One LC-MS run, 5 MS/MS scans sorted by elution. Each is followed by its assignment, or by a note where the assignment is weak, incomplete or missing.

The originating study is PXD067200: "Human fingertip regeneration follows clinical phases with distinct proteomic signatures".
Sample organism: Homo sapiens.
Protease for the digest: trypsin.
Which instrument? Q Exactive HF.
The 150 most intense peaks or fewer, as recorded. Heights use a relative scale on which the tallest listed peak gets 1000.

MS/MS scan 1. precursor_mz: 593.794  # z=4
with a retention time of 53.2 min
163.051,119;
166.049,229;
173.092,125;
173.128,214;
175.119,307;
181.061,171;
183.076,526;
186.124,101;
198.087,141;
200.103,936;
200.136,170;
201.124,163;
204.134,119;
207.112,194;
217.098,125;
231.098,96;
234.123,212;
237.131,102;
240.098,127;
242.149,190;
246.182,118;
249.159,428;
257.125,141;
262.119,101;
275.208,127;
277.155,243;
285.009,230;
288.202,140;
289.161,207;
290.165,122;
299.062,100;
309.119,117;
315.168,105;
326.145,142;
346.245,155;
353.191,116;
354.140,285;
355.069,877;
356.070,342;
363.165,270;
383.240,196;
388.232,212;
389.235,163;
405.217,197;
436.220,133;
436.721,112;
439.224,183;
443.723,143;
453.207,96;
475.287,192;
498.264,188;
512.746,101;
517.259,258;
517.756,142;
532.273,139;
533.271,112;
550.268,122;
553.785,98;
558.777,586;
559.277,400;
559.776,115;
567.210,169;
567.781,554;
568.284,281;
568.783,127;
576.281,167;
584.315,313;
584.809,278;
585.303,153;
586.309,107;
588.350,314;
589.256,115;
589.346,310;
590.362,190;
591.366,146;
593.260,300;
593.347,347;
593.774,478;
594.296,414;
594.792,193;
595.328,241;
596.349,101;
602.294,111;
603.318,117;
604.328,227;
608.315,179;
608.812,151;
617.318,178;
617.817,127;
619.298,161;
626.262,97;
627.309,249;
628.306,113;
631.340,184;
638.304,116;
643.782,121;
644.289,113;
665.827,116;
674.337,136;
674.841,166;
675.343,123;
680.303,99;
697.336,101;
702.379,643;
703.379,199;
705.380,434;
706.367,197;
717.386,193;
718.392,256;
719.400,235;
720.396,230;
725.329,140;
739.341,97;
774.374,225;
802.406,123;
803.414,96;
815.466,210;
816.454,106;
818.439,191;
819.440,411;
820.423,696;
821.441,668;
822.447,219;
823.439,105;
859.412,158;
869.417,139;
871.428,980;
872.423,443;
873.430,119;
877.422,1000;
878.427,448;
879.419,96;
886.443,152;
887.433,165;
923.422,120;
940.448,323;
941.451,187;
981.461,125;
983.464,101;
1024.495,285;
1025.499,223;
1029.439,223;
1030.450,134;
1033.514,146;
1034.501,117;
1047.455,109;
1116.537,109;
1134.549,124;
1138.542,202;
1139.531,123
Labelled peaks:
y2: 275.21
y3: 346.25
y4: 475.29
y5: 604.33
y6: 705.38
y6²⁺: 353.19
y8: 877.42
y8²⁺: 439.22
y9: 1024.50
y9²⁺: 512.75
y10: 1138.54
y11²⁺: 619.30
b7: 887.43
b8: 1034.50
b11²⁺: 674.84
y7-H2O: 802.41
y8-H2O: 859.41
b7-H2O: 869.42
b11-H2O²⁺: 665.83
b16-H2O²⁺: 940.45
b11²⁺ 13C: 675.34
y7-H2O 13C: 803.41
y8 13C: 878.43
y9 13C: 1025.50
Plausible peptides: {"K[+58.0055]LYHSEAFTVNFGDTEEAKK": "65%"}
Observed mass: 2371.147 Da

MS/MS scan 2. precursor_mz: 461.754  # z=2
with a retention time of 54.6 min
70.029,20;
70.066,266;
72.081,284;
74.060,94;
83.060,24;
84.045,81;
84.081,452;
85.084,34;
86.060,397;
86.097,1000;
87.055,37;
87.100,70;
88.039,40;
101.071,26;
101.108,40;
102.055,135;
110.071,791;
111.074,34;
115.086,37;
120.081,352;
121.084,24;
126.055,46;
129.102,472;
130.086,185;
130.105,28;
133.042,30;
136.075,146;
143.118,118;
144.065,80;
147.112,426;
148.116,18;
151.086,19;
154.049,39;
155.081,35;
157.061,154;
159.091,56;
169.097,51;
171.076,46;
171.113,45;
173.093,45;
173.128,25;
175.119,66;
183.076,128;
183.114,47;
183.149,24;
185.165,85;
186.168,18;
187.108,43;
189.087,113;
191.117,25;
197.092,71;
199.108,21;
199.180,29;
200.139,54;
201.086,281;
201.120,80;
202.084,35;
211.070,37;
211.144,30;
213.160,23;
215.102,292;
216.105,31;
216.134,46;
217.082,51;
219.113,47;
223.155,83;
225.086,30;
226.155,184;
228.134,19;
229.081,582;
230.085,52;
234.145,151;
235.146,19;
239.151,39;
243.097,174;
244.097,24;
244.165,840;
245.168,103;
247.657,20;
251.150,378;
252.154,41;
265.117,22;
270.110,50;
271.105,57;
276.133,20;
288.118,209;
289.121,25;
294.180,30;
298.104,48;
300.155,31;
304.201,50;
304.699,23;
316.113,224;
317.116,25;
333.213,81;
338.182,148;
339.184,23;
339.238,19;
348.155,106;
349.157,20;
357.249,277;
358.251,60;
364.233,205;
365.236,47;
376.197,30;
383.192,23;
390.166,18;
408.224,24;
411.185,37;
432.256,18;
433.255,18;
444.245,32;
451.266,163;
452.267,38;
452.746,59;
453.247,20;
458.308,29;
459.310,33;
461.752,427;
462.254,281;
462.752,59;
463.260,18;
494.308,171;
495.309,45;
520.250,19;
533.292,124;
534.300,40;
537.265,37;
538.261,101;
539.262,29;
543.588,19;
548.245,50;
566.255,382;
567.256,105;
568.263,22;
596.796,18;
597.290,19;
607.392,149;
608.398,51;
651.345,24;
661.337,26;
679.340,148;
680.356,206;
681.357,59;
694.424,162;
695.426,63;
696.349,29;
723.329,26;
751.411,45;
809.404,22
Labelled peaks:
y1: 147.11
y2: 244.17
y3: 357.25
y4: 494.31
y4²⁺: 247.66
b3: 300.16
b5: 566.26
b6: 679.34
y1-H2O: 129.10
y1-NH3: 130.09
y2-H2O: 226.16
y3-H2O: 339.24
b4-H2O: 411.19
b5-H2O: 548.25
a1: 102.06
a5: 538.26
a6: 651.35
precursor-H2O²⁺: 452.75
precursor²⁺: 461.75
imm(P): 70.07
imm(E-H2O): 84.05
imm(K-NH3): 84.08
imm(L/I): 86.10
imm(K): 101.11
imm(H): 110.07
imm(K-NH3) 13C: 85.08
imm(L/I) 13C: 87.10
imm(H) 13C: 111.07
y1-H2O 13C: 130.11
y1 13C: 148.12
y2 13C: 245.17
y3 13C: 358.25
precursor-H2O²⁺ 13C: 453.25
precursor²⁺ 13C: 462.25
precursor²⁺ 13C2: 462.75
y4 13C: 495.31
a5 13C: 539.26
b5 13C: 567.26
b5 13C2: 568.26
Plausible peptides: {"[+42.0106]-SLGEHLPK": "70%"}
Observed mass: 921.493 Da

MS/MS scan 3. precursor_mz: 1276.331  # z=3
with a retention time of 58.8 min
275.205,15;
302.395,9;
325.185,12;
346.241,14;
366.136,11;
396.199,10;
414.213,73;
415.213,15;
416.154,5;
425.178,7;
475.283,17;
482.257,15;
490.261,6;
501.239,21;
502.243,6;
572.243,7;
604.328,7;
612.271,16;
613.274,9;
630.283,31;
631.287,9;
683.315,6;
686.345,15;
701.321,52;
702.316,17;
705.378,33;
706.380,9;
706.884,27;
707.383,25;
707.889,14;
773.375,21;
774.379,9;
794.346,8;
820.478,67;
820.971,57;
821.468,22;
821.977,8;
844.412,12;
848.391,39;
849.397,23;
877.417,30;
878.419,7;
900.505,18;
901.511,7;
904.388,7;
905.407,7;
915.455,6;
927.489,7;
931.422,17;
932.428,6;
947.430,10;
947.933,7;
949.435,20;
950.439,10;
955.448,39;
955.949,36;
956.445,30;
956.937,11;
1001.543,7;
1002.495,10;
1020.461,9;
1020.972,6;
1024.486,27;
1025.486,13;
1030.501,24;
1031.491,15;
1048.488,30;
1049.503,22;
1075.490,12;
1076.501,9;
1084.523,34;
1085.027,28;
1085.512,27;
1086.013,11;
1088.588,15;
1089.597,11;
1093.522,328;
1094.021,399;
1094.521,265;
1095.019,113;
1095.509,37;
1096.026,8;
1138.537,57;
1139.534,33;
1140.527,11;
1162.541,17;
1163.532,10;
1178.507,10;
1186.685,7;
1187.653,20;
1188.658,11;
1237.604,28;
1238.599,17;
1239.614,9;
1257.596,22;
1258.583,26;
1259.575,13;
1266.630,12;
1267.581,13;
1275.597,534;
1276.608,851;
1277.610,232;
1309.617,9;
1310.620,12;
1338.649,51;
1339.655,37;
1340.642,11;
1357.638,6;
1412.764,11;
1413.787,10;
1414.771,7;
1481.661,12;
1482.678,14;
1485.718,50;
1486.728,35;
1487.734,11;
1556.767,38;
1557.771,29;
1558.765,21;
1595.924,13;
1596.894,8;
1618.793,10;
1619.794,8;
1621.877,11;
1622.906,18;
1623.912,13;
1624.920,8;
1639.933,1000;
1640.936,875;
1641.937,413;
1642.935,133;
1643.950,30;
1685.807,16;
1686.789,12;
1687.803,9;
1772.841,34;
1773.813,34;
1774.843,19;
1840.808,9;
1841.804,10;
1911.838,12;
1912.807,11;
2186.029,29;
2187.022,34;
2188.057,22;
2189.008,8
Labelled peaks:
y14: 1639.93
y14²⁺: 820.48
b20: 2186.03
y12-H2O²⁺: 705.38
y14-NH3: 1622.91
y25-H2O²⁺: 1413.79
b17-H2O: 1840.81
y14-NH3 13C: 1623.91
y14-NH3 13C2: 1624.92
y14 13C: 1640.94
y14 13C2: 1641.94
y14 13C3: 1642.94
b17-H2O 13C: 1841.80
b20 13C: 2187.02
Plausible peptides: {"NFPDPDTPPLTIFSSNDDIVLVQALELADEARRR isolated at M+2": "30%", "TLQFGHMSVTVERQMIQETKGDTVAPGAEGLLNLR": "10%"}
Observed mass: 3825.971 Da (M+2 peak)

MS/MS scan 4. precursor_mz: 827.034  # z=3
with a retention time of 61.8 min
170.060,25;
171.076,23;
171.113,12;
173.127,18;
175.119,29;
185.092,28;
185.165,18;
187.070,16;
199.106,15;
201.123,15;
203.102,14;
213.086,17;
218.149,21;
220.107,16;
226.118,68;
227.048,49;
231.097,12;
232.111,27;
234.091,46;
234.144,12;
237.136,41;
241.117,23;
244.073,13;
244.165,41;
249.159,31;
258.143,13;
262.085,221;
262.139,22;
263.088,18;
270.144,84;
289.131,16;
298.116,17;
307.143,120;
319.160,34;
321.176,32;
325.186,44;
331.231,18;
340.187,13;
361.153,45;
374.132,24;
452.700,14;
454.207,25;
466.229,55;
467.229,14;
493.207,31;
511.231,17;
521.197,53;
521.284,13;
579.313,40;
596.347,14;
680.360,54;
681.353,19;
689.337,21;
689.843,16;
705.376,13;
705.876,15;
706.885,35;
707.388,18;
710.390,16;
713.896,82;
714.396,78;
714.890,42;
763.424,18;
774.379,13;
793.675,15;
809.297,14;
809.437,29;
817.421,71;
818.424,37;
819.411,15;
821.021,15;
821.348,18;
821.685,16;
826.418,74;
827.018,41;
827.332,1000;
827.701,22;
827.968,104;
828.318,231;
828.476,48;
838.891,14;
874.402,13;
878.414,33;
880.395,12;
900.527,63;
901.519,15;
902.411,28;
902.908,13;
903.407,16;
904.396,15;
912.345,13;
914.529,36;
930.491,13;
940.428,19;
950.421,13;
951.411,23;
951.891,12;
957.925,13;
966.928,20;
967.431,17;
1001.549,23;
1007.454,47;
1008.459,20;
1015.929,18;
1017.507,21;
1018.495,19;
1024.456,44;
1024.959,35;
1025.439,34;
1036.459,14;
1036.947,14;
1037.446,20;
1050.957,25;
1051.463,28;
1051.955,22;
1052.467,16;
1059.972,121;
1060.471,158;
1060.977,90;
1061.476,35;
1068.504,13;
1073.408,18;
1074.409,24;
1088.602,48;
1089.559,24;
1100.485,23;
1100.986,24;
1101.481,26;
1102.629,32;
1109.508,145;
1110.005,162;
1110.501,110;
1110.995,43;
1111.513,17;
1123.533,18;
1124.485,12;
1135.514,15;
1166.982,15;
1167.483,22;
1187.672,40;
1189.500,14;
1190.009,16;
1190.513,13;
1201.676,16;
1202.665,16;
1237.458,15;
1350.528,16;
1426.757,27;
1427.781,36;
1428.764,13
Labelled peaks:
y2: 262.14
y3: 319.16
y4: 466.23
y5: 579.31
y6: 680.36
y7: 817.42
y8: 930.49
y16²⁺: 902.41
y17²⁺: 966.93
y18²⁺: 1024.46
y19²⁺: 1059.97
y20²⁺: 1109.51
b2: 262.09
b3: 361.15
b11: 1237.46
b21²⁺: 1166.98
y17-H2O²⁺: 957.93
y18-NH3²⁺: 1015.93
y19-H2O²⁺: 1050.96
b2-H2O: 244.07
b20-H2O²⁺: 1100.49
a2: 234.09
precursor-H2O³⁺: 821.02
b2 13C: 263.09
y4 13C: 467.23
y7 13C: 818.42
precursor-H2O³⁺ 13C: 821.35
precursor-H2O³⁺ 13C2: 821.69
y16²⁺ 13C: 902.91
y16²⁺ 13C2: 903.41
y17²⁺ 13C: 967.43
y18²⁺ 13C: 1024.96
y19-H2O²⁺ 13C: 1051.46
y19²⁺ 13C: 1060.47
y19²⁺ 13C2: 1060.98
y19²⁺ 13C3: 1061.48
b20-H2O²⁺ 13C: 1100.99
b20-H2O²⁺ 13C2: 1101.48
y20²⁺ 13C: 1110.01
y20²⁺ 13C2: 1110.50
y20²⁺ 13C3: 1111.00
b21²⁺ 13C: 1167.48
Plausible peptides: {"TC[+57.0215]VADESAENC[+57.0215]D[-18.0106]KSLHTLFGDK": "40%", "TC[+57.0215]VADES[-18.0106]AENC[+57.0215]DKSLHTLFGDK": "15%", "TC[+57.0215]VADESAENC[+57.0215]DKS[-18.0106]LHTLFGDK": "15%", "TC[+57.0215]VADESAE[-18.0106]NC[+57.0215]DKSLHTLFGDK": "10%"}
Observed mass: 2478.080 Da

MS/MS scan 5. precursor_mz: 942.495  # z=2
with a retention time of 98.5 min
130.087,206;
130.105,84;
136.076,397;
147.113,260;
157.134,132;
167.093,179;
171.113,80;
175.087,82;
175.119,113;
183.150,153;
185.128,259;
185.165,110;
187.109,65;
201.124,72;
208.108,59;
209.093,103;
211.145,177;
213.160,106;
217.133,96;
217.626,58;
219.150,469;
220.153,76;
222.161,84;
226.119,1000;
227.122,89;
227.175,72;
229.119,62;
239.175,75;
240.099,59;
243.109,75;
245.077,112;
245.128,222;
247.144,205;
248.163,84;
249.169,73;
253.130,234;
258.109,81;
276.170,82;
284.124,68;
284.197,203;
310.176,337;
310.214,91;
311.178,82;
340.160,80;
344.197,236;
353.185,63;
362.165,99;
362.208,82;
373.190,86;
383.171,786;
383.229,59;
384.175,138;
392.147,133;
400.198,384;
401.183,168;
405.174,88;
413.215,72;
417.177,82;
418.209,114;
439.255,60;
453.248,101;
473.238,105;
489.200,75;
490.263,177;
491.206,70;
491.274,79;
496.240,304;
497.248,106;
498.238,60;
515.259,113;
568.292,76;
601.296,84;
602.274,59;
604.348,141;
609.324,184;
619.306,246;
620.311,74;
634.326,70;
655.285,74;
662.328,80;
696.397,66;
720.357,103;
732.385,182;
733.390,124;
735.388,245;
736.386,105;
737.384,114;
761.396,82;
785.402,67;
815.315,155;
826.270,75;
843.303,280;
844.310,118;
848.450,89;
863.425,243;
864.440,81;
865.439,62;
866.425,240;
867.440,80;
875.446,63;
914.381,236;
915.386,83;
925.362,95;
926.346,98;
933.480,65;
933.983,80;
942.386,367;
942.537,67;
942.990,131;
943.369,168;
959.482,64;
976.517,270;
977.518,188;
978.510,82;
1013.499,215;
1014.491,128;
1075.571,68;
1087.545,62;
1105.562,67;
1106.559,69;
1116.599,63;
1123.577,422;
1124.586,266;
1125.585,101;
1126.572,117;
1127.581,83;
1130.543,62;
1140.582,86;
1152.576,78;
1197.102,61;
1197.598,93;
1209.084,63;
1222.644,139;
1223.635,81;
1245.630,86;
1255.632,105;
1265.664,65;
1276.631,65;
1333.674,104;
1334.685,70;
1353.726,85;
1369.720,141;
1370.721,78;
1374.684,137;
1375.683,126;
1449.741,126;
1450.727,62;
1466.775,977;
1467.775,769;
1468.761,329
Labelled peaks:
y1: 147.11
y2: 248.16
y3: 362.21
y4: 490.26
y5: 619.31
y6: 732.39
y7: 863.43
y8: 976.52
y9: 1123.58
y10: 1222.64
y11: 1369.72
y12: 1466.78
b3: 418.21
b4: 515.26
b5: 662.33
b6: 761.40
b9: 1152.58
b10: 1265.66
y1-NH3: 130.09
y3-H2O: 344.20
y4-NH3: 473.24
y5-H2O: 601.30
y5-NH3: 602.27
y8-NH3: 959.48
y9-H2O: 1105.56
y9-NH3: 1106.56
y12-NH3: 1449.74
b3-H2O: 400.20
b3-NH3: 401.18
b4-NH3: 498.24
b9-NH3²⁺: 568.29
precursor-H2O²⁺: 933.48
int(PFVFL): 604.35
int(PFVFLM): 735.39
y5 13C: 620.31
y6 13C: 733.39
int(PFVFLM) 13C: 736.39
precursor-H2O²⁺ 13C: 933.98
y8 13C: 977.52
y9 13C: 1124.59
y9 13C2: 1125.59
y11 13C: 1370.72
y12 13C: 1467.78
Plausible peptides: {"FNK[+27.9949]PFVFLMIEQNTK": "45%", "[+27.9949]-FNKPFVFLMIEQNTK": "40%"}
Observed mass: 1882.975 Da